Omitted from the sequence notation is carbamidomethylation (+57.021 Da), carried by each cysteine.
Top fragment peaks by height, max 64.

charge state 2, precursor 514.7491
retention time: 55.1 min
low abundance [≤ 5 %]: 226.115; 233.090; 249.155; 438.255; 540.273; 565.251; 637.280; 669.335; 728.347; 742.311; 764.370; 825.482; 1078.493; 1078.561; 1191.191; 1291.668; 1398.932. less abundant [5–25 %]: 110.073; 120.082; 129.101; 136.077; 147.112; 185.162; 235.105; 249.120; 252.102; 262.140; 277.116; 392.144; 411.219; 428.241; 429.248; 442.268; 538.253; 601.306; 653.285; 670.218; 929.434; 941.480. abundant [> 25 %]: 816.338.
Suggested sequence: VLYDFEDK
Certainty: near certain, 99%
Chemical formula: C48H69N9O16
Calculated monoisotopic mass: 1027.4862 Da
Error: -2.5 ppm
Bonds covered: 6 of 7
Termini: one end was not made by the enzyme
Assigned peaks:
ion	m/z
imm F	120.08
y1-H2O	129.10
imm Y	136.08
y1	147.11
a2	185.16
y2	262.14
DFE internal	392.14
y4	538.25
y5	653.29
y6	816.34
y7	929.43

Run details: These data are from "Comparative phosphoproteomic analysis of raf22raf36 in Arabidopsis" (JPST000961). Organism(s): Arabidopsis thaliana. Phosphopeptide-enriched protein digests from Arabidopsis plants analysed by LC-MS/MS on a TripleTOF 5600. The sample was digested using trypsin. Spectrometer: TripleTOF 5600.